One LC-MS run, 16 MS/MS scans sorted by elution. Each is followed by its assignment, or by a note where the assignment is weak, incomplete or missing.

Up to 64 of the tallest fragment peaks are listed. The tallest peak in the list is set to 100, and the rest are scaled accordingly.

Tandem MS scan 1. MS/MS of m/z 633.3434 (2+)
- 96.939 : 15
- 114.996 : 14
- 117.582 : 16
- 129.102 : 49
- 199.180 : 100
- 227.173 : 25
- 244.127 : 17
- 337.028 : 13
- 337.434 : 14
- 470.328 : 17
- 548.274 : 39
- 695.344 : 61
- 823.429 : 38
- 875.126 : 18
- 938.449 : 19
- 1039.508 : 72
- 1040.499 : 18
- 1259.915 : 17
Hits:
1. IITDKFTGQSR (high)
Molecular formula: C55H92N16O18 | Bond coverage: 4 of 10 | Neutral mass: 1264.672 Da
Matched peaks: 199.180 is a2, 227.173 is b2, 244.127 is internal DK, 548.274 is y5, 695.344 is y6, 823.429 is y7, 1039.508 is y9

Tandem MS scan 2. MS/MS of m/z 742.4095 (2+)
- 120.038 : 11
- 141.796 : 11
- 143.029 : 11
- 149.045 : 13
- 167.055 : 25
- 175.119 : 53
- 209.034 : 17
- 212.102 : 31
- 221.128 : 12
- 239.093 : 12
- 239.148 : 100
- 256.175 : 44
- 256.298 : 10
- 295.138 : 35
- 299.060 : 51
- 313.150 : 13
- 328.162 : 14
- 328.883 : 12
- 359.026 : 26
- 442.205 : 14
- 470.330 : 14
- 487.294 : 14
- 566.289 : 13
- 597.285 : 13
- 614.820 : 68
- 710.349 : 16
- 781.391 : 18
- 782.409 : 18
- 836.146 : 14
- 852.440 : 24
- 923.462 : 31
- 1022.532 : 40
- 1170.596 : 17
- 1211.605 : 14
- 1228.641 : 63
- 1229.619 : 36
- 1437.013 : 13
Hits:
1. VRPPFNANTLAQR (high)
Molecular formula: C65H106N22O18 | Bond coverage: 5 of 12 | Taxon: Nitrospira moscoviensis | Neutral mass: 1482.804 Da
Matched peaks: 175.119 is y1, 239.148 is b2-NH3, 256.175 is b2, 487.294 is y4, 566.289 is y10^2, 614.820 is y11^2, 782.409 is b7, 1211.605 is y11-NH3, 1228.641 is y11

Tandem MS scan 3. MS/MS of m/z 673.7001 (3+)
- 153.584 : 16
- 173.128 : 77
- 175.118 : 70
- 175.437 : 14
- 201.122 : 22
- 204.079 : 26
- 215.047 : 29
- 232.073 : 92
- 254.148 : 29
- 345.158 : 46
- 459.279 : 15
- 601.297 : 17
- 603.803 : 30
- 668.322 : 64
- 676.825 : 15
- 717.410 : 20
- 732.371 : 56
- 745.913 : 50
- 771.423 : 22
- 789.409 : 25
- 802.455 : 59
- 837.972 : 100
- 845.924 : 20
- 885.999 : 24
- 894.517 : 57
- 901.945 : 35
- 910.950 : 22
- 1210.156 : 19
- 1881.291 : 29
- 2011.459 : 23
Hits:
1. AC[+57.0215]LALGQQLHRPVLTADR (high)
Molecular formula: C86H147N29O25S | Bond coverage: 7 of 17 | Taxon: Nitrospira moscoviensis | Neutral mass: 2018.078 Da
Matched peaks: 175.118 is y1, 204.079 is a2, 232.073 is b2, 345.158 is b3, 717.410 is y12^2, 745.913 is y13^2, 771.423 is y7, 802.455 is y14^2, 837.972 is y15^2, 885.999 is y16-NH3^2, 894.517 is y16^2

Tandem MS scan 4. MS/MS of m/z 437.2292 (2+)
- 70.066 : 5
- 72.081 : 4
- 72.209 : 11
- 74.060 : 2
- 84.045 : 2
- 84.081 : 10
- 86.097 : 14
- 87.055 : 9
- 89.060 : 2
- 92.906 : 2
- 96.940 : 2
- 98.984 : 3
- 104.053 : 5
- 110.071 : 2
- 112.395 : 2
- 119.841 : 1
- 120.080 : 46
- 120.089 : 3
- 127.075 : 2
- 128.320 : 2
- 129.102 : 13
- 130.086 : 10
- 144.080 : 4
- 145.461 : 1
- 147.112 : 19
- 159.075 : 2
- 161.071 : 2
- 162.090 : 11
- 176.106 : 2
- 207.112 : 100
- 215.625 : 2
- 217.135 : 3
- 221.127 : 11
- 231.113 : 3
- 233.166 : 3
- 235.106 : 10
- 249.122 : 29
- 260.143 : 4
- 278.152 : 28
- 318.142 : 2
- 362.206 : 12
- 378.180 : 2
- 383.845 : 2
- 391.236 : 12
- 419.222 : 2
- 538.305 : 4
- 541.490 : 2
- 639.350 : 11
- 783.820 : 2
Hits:
1. SFTFIMK (very high)
Molecular formula: C42H64N8O10S | Bond coverage: 5 of 6 | Taxon: Nitrospira moscoviensis | Neutral mass: 872.444 Da
Matched peaks: 74.060 is Imm-T, 84.081 is Imm-K-NH3, 86.097 is Imm-L/I, 104.053 is Imm-M, 120.080 is Imm-F, 129.102 is y1-H2O, 130.086 is y1-NH3, 147.112 is y1, 207.112 is a2, 221.127 is internal FT-CO, 231.113 is internal FT-H2O, 235.106 is b2, 249.122 is internal FT, 260.143 is y2-H2O, 278.152 is y2, 318.142 is b3-H2O, 362.206 is internal TFI, 391.236 is y3, 538.305 is y4, 639.350 is y5

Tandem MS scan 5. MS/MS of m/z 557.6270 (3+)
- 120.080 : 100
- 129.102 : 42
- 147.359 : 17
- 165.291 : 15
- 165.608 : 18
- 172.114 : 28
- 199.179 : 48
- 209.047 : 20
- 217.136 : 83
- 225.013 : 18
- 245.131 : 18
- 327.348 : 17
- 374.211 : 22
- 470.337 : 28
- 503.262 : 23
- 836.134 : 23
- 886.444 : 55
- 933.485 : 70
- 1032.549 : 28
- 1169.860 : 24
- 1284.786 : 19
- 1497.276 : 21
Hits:
1. MIAVSHVSMVLEAAGR (high)
Molecular formula: C71H123N21O21S2 | Bond coverage: 5 of 15 | Taxon: Nitrospira moscoviensis | Neutral mass: 1669.859 Da
Matched peaks: 217.136 is a2, 245.131 is b2, 374.211 is y4, 503.262 is y5, 933.485 is y9, 1032.549 is y10

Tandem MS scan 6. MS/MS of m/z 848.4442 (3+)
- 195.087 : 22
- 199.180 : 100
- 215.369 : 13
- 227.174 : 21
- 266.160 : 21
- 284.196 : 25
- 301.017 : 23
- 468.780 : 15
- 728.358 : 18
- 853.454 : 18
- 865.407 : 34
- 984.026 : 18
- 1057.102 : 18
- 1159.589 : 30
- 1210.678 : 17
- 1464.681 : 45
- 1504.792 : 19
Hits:
1. LIGFVNLGHKPSLEFYSHDELK (low)
Neutral mass: 2542.311 Da
Matched peaks: 195.087 is internal GH, 199.180 is a2, 227.174 is b2, 266.160 is internal HK, 284.196 is b3, 728.358 is y6, 1464.681 is y12

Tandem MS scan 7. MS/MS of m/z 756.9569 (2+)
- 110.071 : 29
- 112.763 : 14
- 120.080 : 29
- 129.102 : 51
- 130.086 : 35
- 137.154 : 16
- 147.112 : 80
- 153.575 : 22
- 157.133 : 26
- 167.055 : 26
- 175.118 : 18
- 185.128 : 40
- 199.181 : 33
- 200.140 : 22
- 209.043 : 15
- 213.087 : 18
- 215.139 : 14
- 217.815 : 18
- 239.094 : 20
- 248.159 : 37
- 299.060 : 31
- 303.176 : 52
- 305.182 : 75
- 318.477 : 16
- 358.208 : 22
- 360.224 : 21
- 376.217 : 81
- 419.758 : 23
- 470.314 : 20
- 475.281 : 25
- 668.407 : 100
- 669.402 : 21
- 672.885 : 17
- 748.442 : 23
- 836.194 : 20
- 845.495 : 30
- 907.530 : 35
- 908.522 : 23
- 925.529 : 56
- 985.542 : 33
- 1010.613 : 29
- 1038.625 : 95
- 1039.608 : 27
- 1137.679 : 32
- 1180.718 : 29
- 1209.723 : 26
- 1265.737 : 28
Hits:
1. RVIALDLGSLVAGTK (very high)
Molecular formula: C67H121N19O20 | Bond coverage: 8 of 14 | Taxon: Nitrospira moscoviensis | Neutral mass: 1511.899 Da
Matched peaks: 129.102 is y1-H2O, 130.086 is y1-NH3, 147.112 is y1, 157.133 is internal IA-CO, 185.128 is internal IA, 248.159 is y2, 305.182 is y3, 358.208 is y4-H2O, 376.217 is y4, 419.758 is b8^2, 475.281 is y5, 668.407 is b6, 748.442 is precursor-NH3^2, 845.495 is y9, 907.530 is b9-H2O, 908.522 is b9-NH3, 925.529 is b9, 1038.625 is b10, 1137.679 is b11, 1265.737 is b13

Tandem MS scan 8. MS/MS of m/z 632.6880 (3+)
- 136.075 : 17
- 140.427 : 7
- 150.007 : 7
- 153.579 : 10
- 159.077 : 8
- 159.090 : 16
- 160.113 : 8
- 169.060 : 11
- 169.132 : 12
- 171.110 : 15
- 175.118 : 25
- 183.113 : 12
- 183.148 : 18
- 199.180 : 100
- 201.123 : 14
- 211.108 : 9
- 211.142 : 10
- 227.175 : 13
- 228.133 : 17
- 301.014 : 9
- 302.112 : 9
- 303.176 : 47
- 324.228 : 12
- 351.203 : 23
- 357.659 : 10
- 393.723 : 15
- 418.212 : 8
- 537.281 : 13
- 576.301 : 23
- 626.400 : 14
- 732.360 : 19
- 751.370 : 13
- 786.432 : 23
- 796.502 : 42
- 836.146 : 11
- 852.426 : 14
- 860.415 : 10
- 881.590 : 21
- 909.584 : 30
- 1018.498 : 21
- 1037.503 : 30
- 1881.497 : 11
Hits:
1. VQTPILILSAQSQVDQR (high)
Molecular formula: C82H142N24O27 | Bond coverage: 5 of 16 | Taxon: Nitrospira moscoviensis | Neutral mass: 1895.042 Da
Matched peaks: 175.118 is y1, 211.108 is b2-NH3, 228.133 is b2, 303.176 is y2, 324.228 is internal PIL, 732.360 is y6, 860.415 is y7
Probable second peptide in the scan: LIGQTVDWFGK (2+, m/z 632.34): 227.175 is b2, 351.203 is y3, 537.281 is y4, 751.370 is y6, 852.426 is y7, 1037.503 is y9

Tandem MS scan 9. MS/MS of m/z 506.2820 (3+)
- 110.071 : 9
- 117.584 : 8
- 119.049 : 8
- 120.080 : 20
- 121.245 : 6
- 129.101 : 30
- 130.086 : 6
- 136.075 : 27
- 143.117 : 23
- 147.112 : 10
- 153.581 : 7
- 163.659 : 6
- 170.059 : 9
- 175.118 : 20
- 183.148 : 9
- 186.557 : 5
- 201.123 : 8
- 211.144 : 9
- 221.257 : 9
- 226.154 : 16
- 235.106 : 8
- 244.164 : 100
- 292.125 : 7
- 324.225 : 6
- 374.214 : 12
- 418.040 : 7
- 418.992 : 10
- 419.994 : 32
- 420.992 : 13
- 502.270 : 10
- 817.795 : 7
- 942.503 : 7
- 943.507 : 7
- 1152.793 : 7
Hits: no reliable match
Neutral mass: 1515.824 Da

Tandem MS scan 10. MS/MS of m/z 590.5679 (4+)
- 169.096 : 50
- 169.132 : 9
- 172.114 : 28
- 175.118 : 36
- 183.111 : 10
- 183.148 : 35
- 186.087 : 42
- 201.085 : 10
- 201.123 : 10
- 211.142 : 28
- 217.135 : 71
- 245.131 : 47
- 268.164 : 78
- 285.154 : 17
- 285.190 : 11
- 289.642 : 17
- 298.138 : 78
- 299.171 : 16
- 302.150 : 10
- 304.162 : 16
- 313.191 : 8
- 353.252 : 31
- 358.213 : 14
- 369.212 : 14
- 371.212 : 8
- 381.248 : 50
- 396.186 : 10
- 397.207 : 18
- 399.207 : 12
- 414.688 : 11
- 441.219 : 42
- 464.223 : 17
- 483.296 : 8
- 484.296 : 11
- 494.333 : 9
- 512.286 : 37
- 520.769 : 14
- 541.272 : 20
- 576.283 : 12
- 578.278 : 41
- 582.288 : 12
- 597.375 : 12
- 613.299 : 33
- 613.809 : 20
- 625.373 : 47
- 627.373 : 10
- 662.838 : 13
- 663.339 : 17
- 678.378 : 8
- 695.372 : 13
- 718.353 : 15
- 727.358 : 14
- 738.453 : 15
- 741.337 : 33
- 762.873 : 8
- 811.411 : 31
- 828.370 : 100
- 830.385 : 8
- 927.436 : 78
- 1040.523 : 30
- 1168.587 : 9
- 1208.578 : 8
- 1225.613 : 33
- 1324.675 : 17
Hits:
1. MILPLGLPAEVGQIVSYHHER (very high)
Molecular formula: C107H171N29O29S | Bond coverage: 17 of 20 | Taxon: Nitrospira moscoviensis | Neutral mass: 2358.242 Da
Matched peaks: 169.096 is internal PA, 175.118 is y1, 183.148 is internal LP-CO, 186.087 is internal GQ, 201.085 is internal AE, 211.142 is internal LP, 217.135 is a2, 245.131 is b2, 268.164 is internal PLG, 285.154 is internal VGQ, 289.642 is y4^2, 298.138 is internal PAE, 299.171 is internal GQI, 304.162 is y2, 358.213 is b3, 381.248 is internal LPLG, 397.207 is internal PAEV, 414.688 is y6^2, 441.219 is y3, 464.223 is y7^2, 520.769 is y8^2, 541.272 is y14^3, 576.283 is y9-NH3^2, 578.278 is y4, 582.288 is internal PAEVGQ, 597.375 is a6, 613.299 is y10^2, 625.373 is b6, 662.838 is y11^2, 663.339 is y11^2 M+1, 718.353 is y12-H2O^2, 727.358 is y12^2, 738.453 is b7, 741.337 is y5, 762.873 is y13^2, 811.411 is y14^2, 828.370 is y6, 927.436 is y7, 1040.523 is y8, 1168.587 is y9, 1208.578 is y10-NH3, 1225.613 is y10, 1324.675 is y11

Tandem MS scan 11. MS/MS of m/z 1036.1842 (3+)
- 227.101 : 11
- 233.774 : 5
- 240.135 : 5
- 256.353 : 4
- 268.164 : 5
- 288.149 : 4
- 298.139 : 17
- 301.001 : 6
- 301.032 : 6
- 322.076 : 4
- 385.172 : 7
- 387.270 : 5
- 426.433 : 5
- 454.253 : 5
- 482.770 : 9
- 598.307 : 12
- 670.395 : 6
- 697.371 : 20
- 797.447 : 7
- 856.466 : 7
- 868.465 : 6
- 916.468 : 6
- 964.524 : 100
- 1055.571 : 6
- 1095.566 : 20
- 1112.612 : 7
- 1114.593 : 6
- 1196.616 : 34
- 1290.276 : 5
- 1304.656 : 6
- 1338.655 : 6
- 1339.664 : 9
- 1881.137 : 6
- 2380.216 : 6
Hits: no reliable match
Neutral mass: 3105.531 Da

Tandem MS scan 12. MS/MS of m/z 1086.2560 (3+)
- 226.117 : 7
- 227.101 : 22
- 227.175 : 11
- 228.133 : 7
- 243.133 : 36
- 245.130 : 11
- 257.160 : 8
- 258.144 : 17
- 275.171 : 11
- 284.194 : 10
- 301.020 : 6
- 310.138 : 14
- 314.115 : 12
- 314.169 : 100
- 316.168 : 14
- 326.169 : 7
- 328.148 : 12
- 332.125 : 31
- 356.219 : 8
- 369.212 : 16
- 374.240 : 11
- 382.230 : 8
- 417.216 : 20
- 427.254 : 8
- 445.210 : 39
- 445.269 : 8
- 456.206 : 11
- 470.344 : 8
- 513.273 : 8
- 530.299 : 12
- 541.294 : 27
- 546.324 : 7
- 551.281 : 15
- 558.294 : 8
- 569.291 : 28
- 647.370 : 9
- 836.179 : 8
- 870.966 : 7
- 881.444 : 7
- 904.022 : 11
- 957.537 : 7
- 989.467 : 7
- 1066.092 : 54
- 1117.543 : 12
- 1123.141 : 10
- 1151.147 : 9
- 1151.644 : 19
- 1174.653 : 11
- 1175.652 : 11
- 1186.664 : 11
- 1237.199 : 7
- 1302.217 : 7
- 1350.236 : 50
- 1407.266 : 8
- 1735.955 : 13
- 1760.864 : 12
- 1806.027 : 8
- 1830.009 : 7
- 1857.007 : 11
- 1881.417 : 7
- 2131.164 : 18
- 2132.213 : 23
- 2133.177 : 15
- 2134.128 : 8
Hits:
1. IEAMLPETAGLPVEAPRPPLPPFSVTTAVQK (very high)
Molecular formula: C149H242N36O43S | Bond coverage: 15 of 30 | Taxon: Nitrospira moscoviensis | Neutral mass: 3255.746 Da
Matched peaks: 227.101 is internal PE, 228.133 is internal VQ, 243.133 is b2, 245.130 is internal ML, 257.160 is y2-H2O, 258.144 is y2-NH3, 275.171 is y2, 310.138 is internal PET-H2O, 314.115 is internal EAM-H2O, 314.169 is b3, 316.168 is internal AML, 326.169 is internal PVE, 328.148 is internal PET, 332.125 is internal EAM, 374.240 is y3, 417.216 is a4, 445.210 is b4, 445.269 is y4, 456.206 is internal PETAG, 530.299 is y10-H2O^2, 546.324 is y5, 558.294 is b5, 569.291 is internal PETAGL, 647.370 is y6, 1066.092 is y20^2, 1151.147 is y22^2, 1151.644 is y22^2 M+1, 1174.653 is y11, 1175.652 is y11 M+1, 1186.664 is y23^2, 1237.199 is y24^2, 1350.236 is y26^2, 1806.027 is y17, 2131.164 is y20

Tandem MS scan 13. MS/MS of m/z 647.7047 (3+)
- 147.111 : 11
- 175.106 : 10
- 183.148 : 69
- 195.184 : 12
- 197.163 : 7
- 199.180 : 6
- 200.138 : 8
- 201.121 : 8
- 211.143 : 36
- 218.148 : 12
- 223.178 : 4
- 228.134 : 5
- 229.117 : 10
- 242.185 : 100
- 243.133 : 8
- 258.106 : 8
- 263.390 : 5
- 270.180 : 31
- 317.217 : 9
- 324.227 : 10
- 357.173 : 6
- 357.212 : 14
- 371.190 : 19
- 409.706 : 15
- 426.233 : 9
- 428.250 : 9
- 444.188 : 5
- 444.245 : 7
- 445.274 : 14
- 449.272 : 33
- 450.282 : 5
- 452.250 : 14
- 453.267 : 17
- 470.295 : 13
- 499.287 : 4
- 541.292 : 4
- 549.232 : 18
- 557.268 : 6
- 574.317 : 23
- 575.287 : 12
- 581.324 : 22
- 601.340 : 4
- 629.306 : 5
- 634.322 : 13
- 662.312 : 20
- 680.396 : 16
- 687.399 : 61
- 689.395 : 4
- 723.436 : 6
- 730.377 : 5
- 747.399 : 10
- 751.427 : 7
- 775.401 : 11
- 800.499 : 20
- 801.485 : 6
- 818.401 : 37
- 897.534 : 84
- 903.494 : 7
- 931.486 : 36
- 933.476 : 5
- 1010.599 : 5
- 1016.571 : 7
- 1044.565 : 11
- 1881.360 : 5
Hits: unassigned
Neutral mass: 1940.092 Da

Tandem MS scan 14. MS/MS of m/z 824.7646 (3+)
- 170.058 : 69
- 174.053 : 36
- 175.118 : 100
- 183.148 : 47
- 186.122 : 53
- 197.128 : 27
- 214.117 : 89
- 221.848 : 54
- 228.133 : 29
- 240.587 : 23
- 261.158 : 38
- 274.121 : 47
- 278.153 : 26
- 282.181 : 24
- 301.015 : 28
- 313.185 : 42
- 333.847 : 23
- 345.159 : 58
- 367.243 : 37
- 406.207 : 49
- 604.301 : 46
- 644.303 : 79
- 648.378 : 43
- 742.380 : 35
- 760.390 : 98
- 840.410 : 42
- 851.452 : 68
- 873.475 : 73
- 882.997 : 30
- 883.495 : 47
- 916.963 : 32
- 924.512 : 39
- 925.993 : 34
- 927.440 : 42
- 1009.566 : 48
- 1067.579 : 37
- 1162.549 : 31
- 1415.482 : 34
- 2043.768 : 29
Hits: none found
Neutral mass: 2471.272 Da

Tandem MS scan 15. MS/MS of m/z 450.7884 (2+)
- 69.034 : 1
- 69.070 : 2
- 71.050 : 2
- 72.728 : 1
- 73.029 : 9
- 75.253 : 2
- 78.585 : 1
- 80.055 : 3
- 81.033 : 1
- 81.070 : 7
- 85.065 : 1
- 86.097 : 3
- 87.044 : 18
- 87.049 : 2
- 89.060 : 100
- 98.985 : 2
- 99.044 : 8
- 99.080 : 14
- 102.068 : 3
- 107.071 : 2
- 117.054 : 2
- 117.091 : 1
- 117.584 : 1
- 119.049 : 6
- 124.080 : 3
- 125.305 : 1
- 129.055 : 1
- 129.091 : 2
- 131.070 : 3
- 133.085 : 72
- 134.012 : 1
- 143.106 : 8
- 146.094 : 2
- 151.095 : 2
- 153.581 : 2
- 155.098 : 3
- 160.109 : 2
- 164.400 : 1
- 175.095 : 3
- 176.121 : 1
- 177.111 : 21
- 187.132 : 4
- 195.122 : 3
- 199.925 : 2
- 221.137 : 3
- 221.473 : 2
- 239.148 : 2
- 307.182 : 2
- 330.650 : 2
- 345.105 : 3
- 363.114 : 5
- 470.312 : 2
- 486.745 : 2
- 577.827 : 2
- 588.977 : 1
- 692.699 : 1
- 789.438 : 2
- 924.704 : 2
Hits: none found
Neutral mass: 899.562 Da

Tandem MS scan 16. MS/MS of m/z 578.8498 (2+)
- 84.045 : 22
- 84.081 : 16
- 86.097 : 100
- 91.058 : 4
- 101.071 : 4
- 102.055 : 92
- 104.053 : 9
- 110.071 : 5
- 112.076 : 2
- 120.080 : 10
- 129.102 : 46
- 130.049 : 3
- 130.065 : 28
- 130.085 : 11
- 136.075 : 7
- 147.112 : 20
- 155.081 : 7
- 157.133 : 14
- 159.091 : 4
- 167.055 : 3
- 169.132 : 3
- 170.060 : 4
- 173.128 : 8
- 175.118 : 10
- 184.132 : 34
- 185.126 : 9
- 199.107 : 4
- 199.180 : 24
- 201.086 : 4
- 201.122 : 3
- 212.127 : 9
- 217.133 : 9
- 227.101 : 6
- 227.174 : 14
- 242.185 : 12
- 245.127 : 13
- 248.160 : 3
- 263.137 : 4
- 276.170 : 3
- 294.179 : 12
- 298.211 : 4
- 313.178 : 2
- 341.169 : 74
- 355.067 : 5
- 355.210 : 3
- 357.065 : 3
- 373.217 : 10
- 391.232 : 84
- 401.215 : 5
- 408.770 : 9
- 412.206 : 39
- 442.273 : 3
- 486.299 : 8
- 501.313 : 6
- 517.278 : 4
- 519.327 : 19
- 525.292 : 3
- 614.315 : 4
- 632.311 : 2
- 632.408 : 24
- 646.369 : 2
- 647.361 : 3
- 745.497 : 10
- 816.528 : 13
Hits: not identified
Neutral mass: 1155.685 Da

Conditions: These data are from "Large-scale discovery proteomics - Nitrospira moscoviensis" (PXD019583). Sample source (organism): Nitrospira moscoviensis. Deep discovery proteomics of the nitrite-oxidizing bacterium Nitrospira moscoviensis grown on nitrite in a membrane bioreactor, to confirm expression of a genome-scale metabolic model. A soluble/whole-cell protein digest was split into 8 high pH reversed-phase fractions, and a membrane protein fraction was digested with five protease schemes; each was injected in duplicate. Sample details: run type: fraction series; strain: M-1; genome: NZ_CP011801.1; material: cells; medium: NOB mineral salts medium with nitrite; setting: membrane bioreactor, steady state; extract: soluble protein fraction, high pH reversed-phase fractionated; fraction: high pH fraction 7. The digesting enzyme was trypsin. What were the spectra measured on? Q Exactive.